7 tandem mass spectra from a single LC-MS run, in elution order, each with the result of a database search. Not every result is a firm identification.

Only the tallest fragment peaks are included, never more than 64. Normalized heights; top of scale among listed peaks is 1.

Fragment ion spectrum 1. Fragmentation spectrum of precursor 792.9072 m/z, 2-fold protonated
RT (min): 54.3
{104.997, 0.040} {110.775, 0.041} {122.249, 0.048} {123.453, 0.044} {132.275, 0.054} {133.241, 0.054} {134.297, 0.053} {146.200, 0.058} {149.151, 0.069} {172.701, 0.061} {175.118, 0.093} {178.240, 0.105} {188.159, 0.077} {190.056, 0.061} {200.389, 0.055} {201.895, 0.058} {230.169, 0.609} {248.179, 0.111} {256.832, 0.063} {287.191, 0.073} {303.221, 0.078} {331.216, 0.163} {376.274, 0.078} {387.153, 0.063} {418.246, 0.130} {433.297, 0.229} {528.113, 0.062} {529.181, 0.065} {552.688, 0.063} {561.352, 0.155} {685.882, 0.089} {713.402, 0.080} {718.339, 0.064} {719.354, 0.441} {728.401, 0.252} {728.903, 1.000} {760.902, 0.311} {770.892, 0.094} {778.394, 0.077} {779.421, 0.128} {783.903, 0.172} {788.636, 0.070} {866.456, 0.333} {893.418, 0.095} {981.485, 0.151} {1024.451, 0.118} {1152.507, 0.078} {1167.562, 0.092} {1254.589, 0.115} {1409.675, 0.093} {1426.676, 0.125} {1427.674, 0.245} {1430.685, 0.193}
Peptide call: (+229.16)-TSWDSSMQGK(+229.16) (0.99)
Calculated mass: 1583.8019 Da
Share of listed intensity explained: 43%
Bonds covered: 9 of 9
Peak assignments: intact tag = 230.169; a1 = 303.221; b1 = 331.216; y1 = 376.274; b2 = 418.246; y2 = 433.297; y3 = 561.352; b4 = 719.354; y5 = 779.421; precursor-H2O++ = 783.903; y6 = 866.456; b6 = 893.418; y7 = 981.485; b7 = 1024.451; b8 = 1152.507; y8 = 1167.562; y9 = 1254.589

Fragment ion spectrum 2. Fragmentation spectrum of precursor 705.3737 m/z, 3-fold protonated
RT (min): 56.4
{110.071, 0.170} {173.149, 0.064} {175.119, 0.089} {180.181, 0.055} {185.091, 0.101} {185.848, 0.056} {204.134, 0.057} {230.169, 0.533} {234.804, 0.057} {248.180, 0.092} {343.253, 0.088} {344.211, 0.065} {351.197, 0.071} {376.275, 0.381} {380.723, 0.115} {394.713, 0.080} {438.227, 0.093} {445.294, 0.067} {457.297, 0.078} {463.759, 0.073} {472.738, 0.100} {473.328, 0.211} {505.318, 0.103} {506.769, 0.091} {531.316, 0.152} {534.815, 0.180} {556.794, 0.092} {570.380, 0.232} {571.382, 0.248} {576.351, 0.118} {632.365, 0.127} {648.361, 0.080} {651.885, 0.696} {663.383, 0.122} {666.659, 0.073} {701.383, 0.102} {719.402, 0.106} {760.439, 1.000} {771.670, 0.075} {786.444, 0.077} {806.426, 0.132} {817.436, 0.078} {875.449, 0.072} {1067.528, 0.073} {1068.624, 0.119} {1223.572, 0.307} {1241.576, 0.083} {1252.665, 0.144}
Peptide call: (+229.16)-MAVTSSSSSSSIPSAEK(+229.16) (0.99)
Calculated mass: 2113.0978 Da
Share of listed intensity explained: 49%
Bonds covered: 11 of 16
Peak assignments: int(PS) = 185.091; intact tag = 230.169; y1 = 376.275; y5++ = 380.723; y2 = 505.318; b3 = 531.316; y3 = 576.351; b4 = 632.365; y4 = 663.383; b5-H2O = 701.383; b5 = 719.402; y5 = 760.439; b6 = 806.426; b7-H2O = 875.449; b9 = 1067.528; b11-H2O = 1223.572; b11 = 1241.576

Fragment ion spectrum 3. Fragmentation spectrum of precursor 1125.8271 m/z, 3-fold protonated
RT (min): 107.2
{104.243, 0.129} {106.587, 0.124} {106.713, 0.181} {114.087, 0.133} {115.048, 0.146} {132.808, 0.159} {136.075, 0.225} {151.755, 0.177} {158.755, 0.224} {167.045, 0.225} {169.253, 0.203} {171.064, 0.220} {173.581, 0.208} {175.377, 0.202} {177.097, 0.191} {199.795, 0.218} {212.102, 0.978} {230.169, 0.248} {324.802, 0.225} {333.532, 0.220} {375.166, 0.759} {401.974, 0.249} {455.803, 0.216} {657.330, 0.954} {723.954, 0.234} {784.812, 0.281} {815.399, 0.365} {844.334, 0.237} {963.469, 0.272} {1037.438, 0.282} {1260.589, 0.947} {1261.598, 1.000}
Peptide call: (+229.16)-DGPMC(+57.02)M(+15.99)VDNQGGAPNYYPNSFSAPQEQR (0.35); (+229.16)-DGPM(+15.99)C(+57.02)MVDNQGGAPNYYPNSFSAPQEQR (0.25)
Localization is not certain.
Peak assignments for the first candidate: Y immonium = 136.075; intact tag = 230.169; int(PNY) = 375.166; y5 = 657.330; y7 = 815.399; y11 = 1260.589; y11 isotope = 1261.598

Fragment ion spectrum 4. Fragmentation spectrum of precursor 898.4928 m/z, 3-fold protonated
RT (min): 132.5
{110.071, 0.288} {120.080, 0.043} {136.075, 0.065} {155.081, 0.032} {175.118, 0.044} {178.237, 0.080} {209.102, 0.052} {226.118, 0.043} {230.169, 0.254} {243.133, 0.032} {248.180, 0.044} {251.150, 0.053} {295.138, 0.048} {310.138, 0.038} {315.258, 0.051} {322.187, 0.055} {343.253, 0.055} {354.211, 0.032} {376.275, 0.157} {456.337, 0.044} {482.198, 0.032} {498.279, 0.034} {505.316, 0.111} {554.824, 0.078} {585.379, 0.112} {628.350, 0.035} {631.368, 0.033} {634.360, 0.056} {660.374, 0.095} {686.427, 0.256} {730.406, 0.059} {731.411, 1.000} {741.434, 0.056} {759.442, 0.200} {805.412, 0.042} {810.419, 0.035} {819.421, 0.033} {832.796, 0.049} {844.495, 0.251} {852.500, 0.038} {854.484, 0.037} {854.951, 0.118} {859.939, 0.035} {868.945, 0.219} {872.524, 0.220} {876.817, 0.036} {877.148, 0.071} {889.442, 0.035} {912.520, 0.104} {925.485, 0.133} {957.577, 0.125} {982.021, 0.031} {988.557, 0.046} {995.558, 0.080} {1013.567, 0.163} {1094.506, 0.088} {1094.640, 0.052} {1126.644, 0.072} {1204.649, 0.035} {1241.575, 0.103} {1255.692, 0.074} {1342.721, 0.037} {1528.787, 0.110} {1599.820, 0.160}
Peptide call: (+229.16)-ILETPETLESADAHLIPEEK(+229.16) (0.99)
Calculated mass: 2692.4577 Da
Share of listed intensity explained: 67%
Bonds covered: 17 of 19
Peak assignments: H immonium = 110.071; int(AH) = 209.102; intact tag = 230.169; int(LE) = 243.133; int(HL) = 251.150; a1 = 315.258; int(AHL) = 322.187; b1 = 343.253; y1 = 376.275; b2 = 456.337; y2 = 505.316; b3 = 585.379; y3 = 634.360; b4 = 686.427; y4 = 731.411; y5 = 844.495; b14-H2O++ = 859.939; b14++ = 868.945; b6 = 912.520; b15++ = 925.485; y6 = 957.577; b16++ = 982.021; b7-H2O = 995.558; b7 = 1013.567; y7 = 1094.640; b8 = 1126.644; b9 = 1255.692; b10 = 1342.721; b12 = 1528.787; b13 = 1599.820

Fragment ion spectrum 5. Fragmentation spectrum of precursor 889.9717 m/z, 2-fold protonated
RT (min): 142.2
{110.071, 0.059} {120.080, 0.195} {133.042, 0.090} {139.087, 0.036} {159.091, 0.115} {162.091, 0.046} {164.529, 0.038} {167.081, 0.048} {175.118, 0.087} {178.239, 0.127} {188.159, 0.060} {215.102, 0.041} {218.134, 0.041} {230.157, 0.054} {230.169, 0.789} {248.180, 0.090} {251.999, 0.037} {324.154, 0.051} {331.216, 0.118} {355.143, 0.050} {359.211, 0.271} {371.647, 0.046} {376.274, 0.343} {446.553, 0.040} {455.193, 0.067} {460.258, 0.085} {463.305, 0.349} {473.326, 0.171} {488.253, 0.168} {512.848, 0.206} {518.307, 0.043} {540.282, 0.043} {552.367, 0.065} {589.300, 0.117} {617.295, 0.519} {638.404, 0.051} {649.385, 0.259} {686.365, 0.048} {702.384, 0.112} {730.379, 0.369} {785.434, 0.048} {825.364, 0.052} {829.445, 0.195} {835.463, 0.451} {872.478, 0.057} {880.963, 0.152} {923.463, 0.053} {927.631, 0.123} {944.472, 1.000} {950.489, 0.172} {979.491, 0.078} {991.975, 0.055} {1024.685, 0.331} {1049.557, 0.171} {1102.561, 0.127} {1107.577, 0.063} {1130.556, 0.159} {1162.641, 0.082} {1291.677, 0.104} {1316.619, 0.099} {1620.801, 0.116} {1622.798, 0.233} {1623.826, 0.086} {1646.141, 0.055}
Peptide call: (+229.16)-EEEIVDWWSK(+229.16) (0.99)
Calculated mass: 1777.9292 Da
Share of listed intensity explained: 66%
Bonds covered: 9 of 9
Peak assignments: W immonium = 159.091; int(VD) = 215.102; intact tag = 230.169; a1 = 331.216; b1 = 359.211; y1 = 376.274; a2 = 460.258; y2 = 463.305; b2 = 488.253; a3 = 589.300; b3 = 617.295; y3 = 649.385; a4 = 702.384; b4 = 730.379; b5 = 829.445; y4 = 835.463; precursor-H2O++ = 880.963; b6 = 944.472; y5 = 950.489; y6 = 1049.557; a7 = 1102.561; b7 = 1130.556; y7 = 1162.641; y8 = 1291.677; b8 = 1316.619

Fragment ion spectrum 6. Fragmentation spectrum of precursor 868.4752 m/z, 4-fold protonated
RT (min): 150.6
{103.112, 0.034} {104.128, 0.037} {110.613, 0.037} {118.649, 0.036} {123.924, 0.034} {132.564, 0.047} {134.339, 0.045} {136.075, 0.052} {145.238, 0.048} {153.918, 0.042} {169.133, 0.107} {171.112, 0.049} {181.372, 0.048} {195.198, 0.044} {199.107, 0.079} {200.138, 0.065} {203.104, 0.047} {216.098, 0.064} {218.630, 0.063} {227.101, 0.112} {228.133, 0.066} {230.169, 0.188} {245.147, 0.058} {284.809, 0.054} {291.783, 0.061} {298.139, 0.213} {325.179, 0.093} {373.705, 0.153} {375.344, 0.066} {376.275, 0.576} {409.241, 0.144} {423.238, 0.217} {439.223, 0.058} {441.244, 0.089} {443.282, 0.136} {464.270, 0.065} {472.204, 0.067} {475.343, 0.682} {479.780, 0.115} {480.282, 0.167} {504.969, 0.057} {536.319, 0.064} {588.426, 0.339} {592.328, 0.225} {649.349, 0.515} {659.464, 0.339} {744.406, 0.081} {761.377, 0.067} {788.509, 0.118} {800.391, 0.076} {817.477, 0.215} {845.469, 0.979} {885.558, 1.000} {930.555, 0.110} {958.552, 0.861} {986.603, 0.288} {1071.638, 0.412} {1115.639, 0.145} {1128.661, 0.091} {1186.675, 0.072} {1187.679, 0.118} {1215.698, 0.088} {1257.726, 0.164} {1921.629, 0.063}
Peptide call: (+229.16)-SFQGPVLIGSSQGGVNIEDVAAETPEAIVK(+229.16) (0.99)
Calculated mass: 3469.8710 Da
Share of listed intensity explained: 77%
Bonds covered: 18 of 29
Peak assignments: int(IG) = 171.112; int(TP) = 199.107; int(NI-CO) = 200.138; int(SQ) = 216.098; int(PE) = 227.101; int(NI) = 228.133; intact tag = 230.169; int(PEA) = 298.139; y1 = 376.275; y6++ = 443.282; b2 = 464.270; int(NIED) = 472.204; y2 = 475.343; y3 = 588.426; b3 = 592.328; b4 = 649.349; y4 = 659.464; y5 = 788.509; a6 = 817.477; b6 = 845.469; y6 = 885.558; a7 = 930.555; b7 = 958.552; y7 = 986.603; b8 = 1071.638; y8 = 1115.639; b9 = 1128.661; y9 = 1186.675; b10 = 1215.698; y10 = 1257.726

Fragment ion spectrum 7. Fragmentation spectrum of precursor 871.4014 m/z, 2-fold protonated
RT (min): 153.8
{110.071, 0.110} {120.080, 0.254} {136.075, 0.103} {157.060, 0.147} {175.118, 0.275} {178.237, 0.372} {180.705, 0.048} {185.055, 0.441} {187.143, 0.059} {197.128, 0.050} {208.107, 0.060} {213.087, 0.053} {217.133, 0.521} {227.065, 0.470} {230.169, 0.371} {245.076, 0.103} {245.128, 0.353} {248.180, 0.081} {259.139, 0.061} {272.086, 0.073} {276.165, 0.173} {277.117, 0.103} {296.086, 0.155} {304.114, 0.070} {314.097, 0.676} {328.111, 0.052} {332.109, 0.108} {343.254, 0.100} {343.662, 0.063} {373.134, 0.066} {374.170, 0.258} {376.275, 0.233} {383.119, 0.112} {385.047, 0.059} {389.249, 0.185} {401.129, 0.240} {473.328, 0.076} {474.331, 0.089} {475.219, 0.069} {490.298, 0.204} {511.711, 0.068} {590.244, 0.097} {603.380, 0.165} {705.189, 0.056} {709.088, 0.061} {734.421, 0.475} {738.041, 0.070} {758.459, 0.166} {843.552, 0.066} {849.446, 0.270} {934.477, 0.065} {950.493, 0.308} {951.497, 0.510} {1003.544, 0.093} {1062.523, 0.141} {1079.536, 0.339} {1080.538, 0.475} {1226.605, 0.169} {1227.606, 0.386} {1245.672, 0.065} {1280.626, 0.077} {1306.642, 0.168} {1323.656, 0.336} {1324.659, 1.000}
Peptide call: (+42.01)-SDSSPFETDMLTLTR (0.99)
Calculated mass: 1740.7876 Da
Share of listed intensity explained: 49%
Bonds covered: 13 of 14
Peak assignments: F immonium = 120.080; y1 = 175.118; int(PF-CO) = 217.133; b2-H2O = 227.065; b2 = 245.076; int(PF) = 245.128; y2-NH3 = 259.139; y2 = 276.165; int(FE) = 277.117; a3 = 304.114; b3-H2O = 314.097; b3 = 332.109; int(PFE) = 374.170; y3 = 389.249; b4-H2O = 401.129; int(PFET) = 475.219; y4 = 490.298; int(PFETD) = 590.244; y5 = 603.380; y6 = 734.421; y7 = 849.446; y8 = 950.493; y9 = 1079.536; y10 = 1226.605; y11 = 1323.656

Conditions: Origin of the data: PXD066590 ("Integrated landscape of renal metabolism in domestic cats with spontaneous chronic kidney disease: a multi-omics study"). Organism: Felis catus. Recorded for this sample: material: kidney cortex. The protease here was trypsin. Source instrument: Orbitrap Fusion Lumos.